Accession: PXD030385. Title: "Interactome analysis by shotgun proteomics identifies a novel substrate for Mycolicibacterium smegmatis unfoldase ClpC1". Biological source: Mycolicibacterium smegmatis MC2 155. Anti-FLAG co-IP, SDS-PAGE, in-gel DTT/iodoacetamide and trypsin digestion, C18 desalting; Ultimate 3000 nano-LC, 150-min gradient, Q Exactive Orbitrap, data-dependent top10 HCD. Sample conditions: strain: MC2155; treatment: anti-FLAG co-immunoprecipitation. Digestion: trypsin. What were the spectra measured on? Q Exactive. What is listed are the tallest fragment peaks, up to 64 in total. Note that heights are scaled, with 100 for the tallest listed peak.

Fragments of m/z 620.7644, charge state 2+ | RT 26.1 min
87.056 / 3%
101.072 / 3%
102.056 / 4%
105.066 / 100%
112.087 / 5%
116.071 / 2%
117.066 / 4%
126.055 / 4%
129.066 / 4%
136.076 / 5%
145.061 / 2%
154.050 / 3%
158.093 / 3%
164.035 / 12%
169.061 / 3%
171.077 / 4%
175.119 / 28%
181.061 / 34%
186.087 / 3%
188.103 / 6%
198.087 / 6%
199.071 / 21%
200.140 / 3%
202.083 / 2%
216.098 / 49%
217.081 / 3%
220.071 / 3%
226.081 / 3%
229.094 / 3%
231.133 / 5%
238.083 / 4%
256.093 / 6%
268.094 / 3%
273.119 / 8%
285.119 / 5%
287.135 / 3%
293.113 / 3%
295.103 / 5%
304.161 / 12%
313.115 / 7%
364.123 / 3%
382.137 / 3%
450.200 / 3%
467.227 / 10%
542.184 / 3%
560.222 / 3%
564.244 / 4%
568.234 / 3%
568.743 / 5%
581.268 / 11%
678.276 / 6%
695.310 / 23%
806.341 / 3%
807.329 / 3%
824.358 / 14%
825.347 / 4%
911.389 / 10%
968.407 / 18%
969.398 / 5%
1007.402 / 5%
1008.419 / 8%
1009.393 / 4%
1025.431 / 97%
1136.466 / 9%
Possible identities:
- SQGGSENNYER - almost certain
Formula: C48H73N17O22
Precursor mass error: +2.1 ppm
Intensity explained: 61%
Bonds covered: 9 of 10
Annotation: 87.056 -> imm. N, 101.072 -> imm. Q, 102.056 -> imm. E, 112.087 -> imm. R-NH3, 117.066 -> int GS-CO, 136.076 -> imm. Y, 145.061 -> int GS, 158.093 -> y1-NH3, 175.119 -> y1, 186.087 -> int QG, 188.103 -> a2, 198.087 -> b2-H2O, 199.071 -> b2-NH3, 202.083 -> int GGS, 216.098 -> b2, 217.081 -> int SE, 229.094 -> int NN, 256.093 -> b3-NH3, 273.119 -> b3, 287.135 -> y2-NH3, 293.113 -> int YE, 304.161 -> y2, 313.115 -> b4-NH3, 450.200 -> y3-NH3, 467.227 -> y3, 564.244 -> y4-NH3, 581.268 -> y4, 695.310 -> y5, 806.341 -> y6-H2O, 807.329 -> y6-NH3, 824.358 -> y6, 911.389 -> y7, 968.407 -> y8, 1025.431 -> y9, 1136.466 -> y10-NH3